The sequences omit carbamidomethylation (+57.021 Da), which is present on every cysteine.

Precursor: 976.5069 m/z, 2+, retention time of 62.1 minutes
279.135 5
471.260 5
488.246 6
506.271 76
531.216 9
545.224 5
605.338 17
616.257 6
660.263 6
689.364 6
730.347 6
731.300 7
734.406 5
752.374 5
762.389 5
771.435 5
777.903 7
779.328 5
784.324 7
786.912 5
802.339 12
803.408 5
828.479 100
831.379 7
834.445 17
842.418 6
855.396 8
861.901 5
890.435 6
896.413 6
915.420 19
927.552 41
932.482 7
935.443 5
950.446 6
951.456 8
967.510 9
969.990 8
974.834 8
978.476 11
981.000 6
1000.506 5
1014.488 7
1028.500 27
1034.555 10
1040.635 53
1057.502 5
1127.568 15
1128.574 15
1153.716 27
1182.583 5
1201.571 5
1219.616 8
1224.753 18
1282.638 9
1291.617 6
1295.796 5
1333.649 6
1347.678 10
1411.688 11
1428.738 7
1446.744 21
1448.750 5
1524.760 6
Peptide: GLGSLLETM[+15.9949]SLTGAVPSFR (prob. 0.99)
Bond coverage: 8 of 18 | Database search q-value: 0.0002 | Observed mass: 1950.999 Da | Order taken from the database: G1-L5, T8-M9, S10-L11, G13-A14, P16-R19
Annotation:
506.271 → y4
605.338 → y5
834.445 → y8
967.510 → p-H2O(2+)
1034.555 → y10
1219.616 → b12
1282.638 → y12
1347.678 → b14
1411.688 → y13
1428.738 → b15-H2O
1446.744 → b15
1524.760 → y14

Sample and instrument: Taxon: Arabidopsis thaliana. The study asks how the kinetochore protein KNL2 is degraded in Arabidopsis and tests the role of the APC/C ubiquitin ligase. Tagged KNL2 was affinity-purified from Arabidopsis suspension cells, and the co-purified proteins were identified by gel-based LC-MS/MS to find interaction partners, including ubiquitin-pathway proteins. Experimental condition: extract: IgG bead affinity purification, in-gel tryptic digest. The proteins had been digested by trypsin. Spectra from maXis.